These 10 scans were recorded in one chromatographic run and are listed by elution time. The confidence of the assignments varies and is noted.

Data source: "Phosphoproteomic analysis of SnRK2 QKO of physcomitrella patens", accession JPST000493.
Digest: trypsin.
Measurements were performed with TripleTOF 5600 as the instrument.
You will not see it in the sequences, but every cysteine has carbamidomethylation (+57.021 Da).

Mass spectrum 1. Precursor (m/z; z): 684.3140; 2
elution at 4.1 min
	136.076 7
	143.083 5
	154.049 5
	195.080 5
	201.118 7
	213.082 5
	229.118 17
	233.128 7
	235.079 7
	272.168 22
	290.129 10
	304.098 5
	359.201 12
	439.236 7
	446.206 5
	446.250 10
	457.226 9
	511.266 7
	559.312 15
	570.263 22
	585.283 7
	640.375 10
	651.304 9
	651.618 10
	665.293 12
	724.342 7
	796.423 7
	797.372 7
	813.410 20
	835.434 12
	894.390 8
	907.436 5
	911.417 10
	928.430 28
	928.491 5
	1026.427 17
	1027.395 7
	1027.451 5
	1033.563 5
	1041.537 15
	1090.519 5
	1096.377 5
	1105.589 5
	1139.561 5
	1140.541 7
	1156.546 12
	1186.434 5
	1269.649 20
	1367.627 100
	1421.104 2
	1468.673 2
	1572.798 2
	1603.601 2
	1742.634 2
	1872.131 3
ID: IDIDQGS(+79.97)LSSPR
How sure: highly likely
Other possibilities: IDIDQGSLS(+79.97)SPR (less likely)
Mods: phosphorylation on S7
Molecular formula: C53H91N16O24P
Neutral mass: 1366.613 Da
Fragment annotation for the first candidate: 272.168 -> y2 | 359.201 -> y3 | 559.312 -> y5 | 1026.427 -> y9 | 570.263 -> y10++ | 229.118 -> b2 | 457.226 -> b4 | 585.283 -> b5 | 813.410 -> y8-H3PO4 | 928.430 -> y9-H3PO4 | 1041.537 -> y10-H3PO4 | 1156.546 -> y11-H3PO4

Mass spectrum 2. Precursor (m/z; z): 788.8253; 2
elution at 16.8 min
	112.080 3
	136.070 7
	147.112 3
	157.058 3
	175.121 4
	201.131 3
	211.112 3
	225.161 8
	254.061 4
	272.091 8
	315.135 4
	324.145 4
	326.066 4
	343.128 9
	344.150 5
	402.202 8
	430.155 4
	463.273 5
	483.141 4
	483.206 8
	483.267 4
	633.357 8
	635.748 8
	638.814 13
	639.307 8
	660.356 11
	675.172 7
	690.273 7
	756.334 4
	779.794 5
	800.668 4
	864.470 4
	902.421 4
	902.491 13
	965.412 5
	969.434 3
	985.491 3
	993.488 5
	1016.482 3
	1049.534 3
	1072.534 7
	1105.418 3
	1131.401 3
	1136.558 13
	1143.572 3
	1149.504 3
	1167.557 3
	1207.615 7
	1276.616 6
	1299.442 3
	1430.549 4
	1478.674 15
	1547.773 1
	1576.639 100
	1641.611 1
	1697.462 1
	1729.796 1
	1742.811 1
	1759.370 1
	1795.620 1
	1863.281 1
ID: SDS(+79.97)ASM(+15.99)IEVDDAIK
How sure: highly likely
Other possibilities: S(+79.97)DSASM(+15.99)IEVDDAIK (less likely)
Mods: phosphorylation on S3 and oxidation on M6
Molecular formula: C60H102N15O30PS
Neutral mass: 1575.636 Da
Fragment annotation for the first candidate: 147.112 -> y1 | 660.356 -> y6 | 902.491 -> y8 | 1049.534 -> y9 | 1136.558 -> y10 | 675.172 -> b6 | 1131.401 -> b10 | 1430.549 -> b13 | 1276.616 -> y12-H3PO4 | 638.814 -> y12-H3PO4++ | 272.091 -> b3-H3PO4 | 343.128 -> b4-H3PO4 | 430.155 -> b5-H3PO4 | 690.273 -> b7-H3PO4 | 1299.442 -> b12-H2O | 344.150 -> EVD internal

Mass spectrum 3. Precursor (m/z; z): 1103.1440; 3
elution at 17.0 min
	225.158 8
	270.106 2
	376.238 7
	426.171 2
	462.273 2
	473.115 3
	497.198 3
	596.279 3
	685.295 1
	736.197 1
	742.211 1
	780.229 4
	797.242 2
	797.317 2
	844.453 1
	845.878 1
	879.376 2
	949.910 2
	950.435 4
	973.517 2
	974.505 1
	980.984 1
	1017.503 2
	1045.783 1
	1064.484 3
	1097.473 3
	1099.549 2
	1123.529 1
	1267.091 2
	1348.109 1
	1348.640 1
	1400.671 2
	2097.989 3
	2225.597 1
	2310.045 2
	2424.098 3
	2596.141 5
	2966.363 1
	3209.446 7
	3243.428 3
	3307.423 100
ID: S(+79.97)SSEAAVGDNPDHGM(+15.99)ISRPSQDEEAEAIVGR
How sure: about even
Other possibilities: SSS(+79.97)EAAVGDNPDHGM(+15.99)ISRPSQDEEAEAIVGR (less likely); SS(+79.97)SEAAVGDNPDHGM(+15.99)ISRPSQDEEAEAIVGR (less likely)
Neutral mass: 3306.410 Da
Fragment annotation for the first candidate: 844.453 -> y8 | 1400.671 -> y13 | 980.984 -> y18++ | 2097.989 -> y19 | 2310.045 -> y21 | 2424.098 -> y22 | 2596.141 -> y24 | 1348.109 -> y25++ | 2966.363 -> y28 | 1097.473 -> p-NH3+++

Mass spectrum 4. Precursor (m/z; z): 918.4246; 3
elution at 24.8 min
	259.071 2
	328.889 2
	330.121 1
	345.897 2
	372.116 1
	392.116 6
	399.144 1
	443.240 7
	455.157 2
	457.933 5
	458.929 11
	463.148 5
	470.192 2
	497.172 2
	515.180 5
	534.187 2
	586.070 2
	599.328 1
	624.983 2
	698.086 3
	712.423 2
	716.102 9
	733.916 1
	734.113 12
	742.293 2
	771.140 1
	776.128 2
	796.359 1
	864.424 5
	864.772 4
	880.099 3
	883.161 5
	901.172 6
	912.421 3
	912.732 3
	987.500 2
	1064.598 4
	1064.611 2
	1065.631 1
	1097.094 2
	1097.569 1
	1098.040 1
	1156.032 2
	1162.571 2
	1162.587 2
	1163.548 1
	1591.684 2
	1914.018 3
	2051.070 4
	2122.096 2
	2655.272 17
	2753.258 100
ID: (+42.01)-SM(+15.99)DAAAHTASSTSTLTPS(+79.97)VSLRPGGGR
How sure: about even
Other possibilities: (+42.01)-SM(+15.99)DAAAHTASSTSTLTPSVS(+79.97)LRPGGGR (about even)
Neutral mass: 2752.252 Da
Fragment annotation for the first candidate: 443.240 -> y5 | 599.328 -> y6 | 712.423 -> y7 | 1162.571 -> y11 | 392.116 -> b3 | 463.148 -> b4 | 534.187 -> b5 | 742.293 -> b7 | 1591.684 -> b16 | 796.359 -> b16++ | 1156.032 -> b22++ | 1064.598 -> y11-H3PO4 | 733.916 -> y15-H3PO4++ | 1914.018 -> y20-H3PO4 | 2051.070 -> y21-H3PO4 | 2122.096 -> y22-H3PO4 | 259.071 -> b2-H2O | 470.192 -> b5-CH4SO | 912.421 -> p-H2O+++ | 912.732 -> p-NH3+++ | 2753.258 -> p

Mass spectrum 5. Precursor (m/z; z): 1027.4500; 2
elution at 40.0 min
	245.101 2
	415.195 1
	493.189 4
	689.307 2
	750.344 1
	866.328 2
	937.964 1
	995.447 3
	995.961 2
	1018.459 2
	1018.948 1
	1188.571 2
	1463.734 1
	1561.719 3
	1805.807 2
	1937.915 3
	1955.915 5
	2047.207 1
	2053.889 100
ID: (-17.03)-QHPM(+15.99)PVSVEAIGSSSS(+79.97)SFK
How sure: less likely
Other possibilities: (-17.03)-QHPM(+15.99)PVSVEAIGSSSSS(+79.97)FK (less likely); (-17.03)-QHPM(+15.99)PVSVEAIGSSS(+79.97)SSFK (less likely); (-17.03)-QHPM(+15.99)PVSVEAIGSS(+79.97)SSSFK (less likely)
Neutral mass: 2052.885 Da
Fragment annotation for the first candidate: 866.328 -> y8 | 1561.719 -> y15 | 1805.807 -> y17 | 493.189 -> b4 | 689.307 -> b6 | 1188.571 -> b11 | 1463.734 -> y15-H3PO4 | 995.447 -> p-CH4SO++ | 1018.459 -> p-H2O++ | 1018.948 -> p-NH3++ | 2053.889 -> p

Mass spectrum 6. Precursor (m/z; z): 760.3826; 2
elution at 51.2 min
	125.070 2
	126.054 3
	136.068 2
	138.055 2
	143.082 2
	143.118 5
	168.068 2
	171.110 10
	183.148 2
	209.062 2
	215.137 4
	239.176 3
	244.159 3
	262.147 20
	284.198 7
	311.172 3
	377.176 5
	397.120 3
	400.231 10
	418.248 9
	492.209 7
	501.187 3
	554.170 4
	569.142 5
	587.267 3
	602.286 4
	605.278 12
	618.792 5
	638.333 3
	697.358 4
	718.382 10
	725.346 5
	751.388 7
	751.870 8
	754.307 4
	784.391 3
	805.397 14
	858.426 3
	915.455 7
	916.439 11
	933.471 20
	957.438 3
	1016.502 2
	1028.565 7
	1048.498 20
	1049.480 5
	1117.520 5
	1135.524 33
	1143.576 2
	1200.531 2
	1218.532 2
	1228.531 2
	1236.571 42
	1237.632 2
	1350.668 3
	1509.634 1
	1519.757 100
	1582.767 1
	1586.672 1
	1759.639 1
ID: GLLTSDQSLLDDSR
How sure: almost certain
Mods: none
Molecular formula: C62H106N18O26
Neutral mass: 1518.751 Da
Fragment annotation: 262.147 -> y2 | 377.176 -> y3 | 492.209 -> y4 | 605.278 -> y5 | 718.382 -> y6 | 805.397 -> y7 | 933.471 -> y8 | 1048.498 -> y9 | 1135.524 -> y10 | 1236.571 -> y11 | 618.792 -> y11++ | 171.110 -> b2 | 284.198 -> b3 | 1028.565 -> b10 | 1143.576 -> b11 | 587.267 -> y5-H2O | 915.455 -> y8-H2O | 916.439 -> y8-NH3 | 1117.520 -> y10-H2O | 697.358 -> b7-H2O | 784.391 -> b8-H2O | 143.118 -> a2 | 751.388 -> p-H2O++ | 751.870 -> p-NH3++ | 1519.757 -> p | 215.137 -> LT internal

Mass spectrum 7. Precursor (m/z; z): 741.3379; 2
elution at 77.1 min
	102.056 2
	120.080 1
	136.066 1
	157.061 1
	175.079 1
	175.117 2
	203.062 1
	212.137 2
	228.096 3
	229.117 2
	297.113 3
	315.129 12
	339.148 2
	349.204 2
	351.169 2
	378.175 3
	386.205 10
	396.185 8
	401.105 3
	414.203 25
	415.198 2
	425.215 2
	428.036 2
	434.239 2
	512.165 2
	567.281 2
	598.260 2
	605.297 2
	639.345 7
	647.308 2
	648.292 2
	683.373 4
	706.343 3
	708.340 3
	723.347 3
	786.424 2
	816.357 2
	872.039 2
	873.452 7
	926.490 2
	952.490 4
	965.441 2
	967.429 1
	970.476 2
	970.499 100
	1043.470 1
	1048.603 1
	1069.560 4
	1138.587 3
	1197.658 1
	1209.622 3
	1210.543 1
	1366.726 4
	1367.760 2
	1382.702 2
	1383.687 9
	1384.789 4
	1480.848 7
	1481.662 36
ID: SSAS(+79.97)VPSFSTYLR
How sure: more likely than not
Other possibilities: S(+79.97)SASVPSFSTYLR (less likely); SS(+79.97)ASVPSFSTYLR (less likely)
Neutral mass: 1480.661 Da
Fragment annotation for the first candidate: 175.117 -> y1 | 639.345 -> y5 | 786.424 -> y6 | 873.452 -> y7 | 970.499 -> y8 | 1069.560 -> y9 | 434.239 -> y3-NH3 | 952.490 -> y8-H2O | 1138.587 -> y10-H3PO4 | 1209.622 -> y11-H3PO4 | 157.061 -> b2-H2O | 228.096 -> b3-H2O | 315.129 -> b4-H3PO4 | 414.203 -> b5-H3PO4 | 1481.662 -> p | 120.080 -> immonium F

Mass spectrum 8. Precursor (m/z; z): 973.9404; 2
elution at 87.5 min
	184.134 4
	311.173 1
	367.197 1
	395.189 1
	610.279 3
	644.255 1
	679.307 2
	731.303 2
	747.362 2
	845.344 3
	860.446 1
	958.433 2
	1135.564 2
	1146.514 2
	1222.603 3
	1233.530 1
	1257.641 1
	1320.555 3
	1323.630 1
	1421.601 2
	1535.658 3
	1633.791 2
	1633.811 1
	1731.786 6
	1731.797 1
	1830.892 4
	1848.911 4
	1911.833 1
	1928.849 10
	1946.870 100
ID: QSPVNTSSSTLNSSGSVS(+79.97)K
How sure: about even
Other possibilities: QSPVNTSSSTLNSSGS(+79.97)VSK (less likely); QSPVNTSSSTLNSS(+79.97)GSVSK (less likely); QSPVNTSSSTLNS(+79.97)SGSVSK (less likely)
Neutral mass: 1945.866 Da
Fragment annotation for the first candidate: 644.255 -> y6 | 731.303 -> y7 | 845.344 -> y8 | 958.433 -> y9 | 1146.514 -> y11 | 1233.530 -> y12 | 1320.555 -> y13 | 1421.601 -> y14 | 1535.658 -> y15 | 1731.786 -> y17 | 1633.791 -> b17 | 747.362 -> y8-H3PO4 | 860.446 -> y9-H3PO4 | 1135.564 -> y12-H3PO4 | 1222.603 -> y13-H3PO4 | 1323.630 -> y14-H3PO4 | 1633.811 -> y17-H3PO4 | 395.189 -> b4-NH3 | 610.279 -> b6-NH3 | 1946.870 -> p | 311.173 -> PVN internal

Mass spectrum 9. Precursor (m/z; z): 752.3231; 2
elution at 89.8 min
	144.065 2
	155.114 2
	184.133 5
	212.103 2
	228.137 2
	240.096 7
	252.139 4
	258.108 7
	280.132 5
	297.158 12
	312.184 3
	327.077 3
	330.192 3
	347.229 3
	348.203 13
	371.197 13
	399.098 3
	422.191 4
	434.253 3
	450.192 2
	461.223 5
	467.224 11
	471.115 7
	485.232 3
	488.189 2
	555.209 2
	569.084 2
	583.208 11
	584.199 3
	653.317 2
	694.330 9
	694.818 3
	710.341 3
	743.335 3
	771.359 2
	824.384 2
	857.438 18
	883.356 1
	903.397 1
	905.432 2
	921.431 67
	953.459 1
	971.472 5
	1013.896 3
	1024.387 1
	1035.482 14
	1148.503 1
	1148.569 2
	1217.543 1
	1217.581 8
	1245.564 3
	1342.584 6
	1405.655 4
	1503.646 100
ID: TSS(+79.97)LNPNM(+15.99)ESSLK
How sure: about even
Other possibilities: TS(+79.97)SLNPNM(+15.99)ESSLK (less likely); T(+79.97)SSLNPNM(+15.99)ESSLK (less likely)
Neutral mass: 1502.632 Da
Fragment annotation for the first candidate: 347.229 -> y3 | 710.341 -> y6 | 824.384 -> y7 | 921.431 -> y8 | 461.223 -> y8++ | 1035.482 -> y9 | 1148.569 -> y10 | 583.208 -> b5 | 857.438 -> y8-CH4SO | 1217.581 -> y11-H3PO4 | 258.108 -> b3-H3PO4 | 371.197 -> b4-H3PO4 | 485.232 -> b5-H3PO4 | 1503.646 -> p

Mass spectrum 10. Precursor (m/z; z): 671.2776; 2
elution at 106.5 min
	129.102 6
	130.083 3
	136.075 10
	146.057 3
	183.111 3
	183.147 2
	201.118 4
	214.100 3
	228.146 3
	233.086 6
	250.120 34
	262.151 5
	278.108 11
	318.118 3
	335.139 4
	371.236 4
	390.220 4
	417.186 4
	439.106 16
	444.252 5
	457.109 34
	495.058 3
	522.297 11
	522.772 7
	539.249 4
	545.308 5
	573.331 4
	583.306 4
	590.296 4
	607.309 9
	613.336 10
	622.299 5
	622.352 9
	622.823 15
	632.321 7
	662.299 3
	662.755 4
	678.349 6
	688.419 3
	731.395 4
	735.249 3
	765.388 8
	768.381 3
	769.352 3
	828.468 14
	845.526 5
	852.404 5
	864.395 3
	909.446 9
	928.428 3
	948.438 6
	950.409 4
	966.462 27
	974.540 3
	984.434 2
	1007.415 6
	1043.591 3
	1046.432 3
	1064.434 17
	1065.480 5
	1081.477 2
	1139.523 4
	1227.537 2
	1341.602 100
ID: NYGGSSAYS(+79.97)LSR
How sure: highly likely
Other possibilities: NYGGSSAYSLS(+79.97)R (less likely)
Mods: phosphorylation on S9
Molecular formula: C53H81N16O23P
Neutral mass: 1340.541 Da
Fragment annotation for the first candidate: 262.151 -> y2 | 950.409 -> y8 | 1007.415 -> y9 | 1064.434 -> y10 | 335.139 -> b3 | 444.252 -> y4-H3PO4 | 607.309 -> y5-H3PO4 | 678.349 -> y6-H3PO4 | 765.388 -> y7-H3PO4 | 909.446 -> y9-H3PO4 | 966.462 -> y10-H3PO4 | 1046.432 -> y10-H2O | 250.120 -> a2 | 622.299 -> p-H3PO4++ | 662.755 -> p-NH3++ | 136.075 -> immonium Y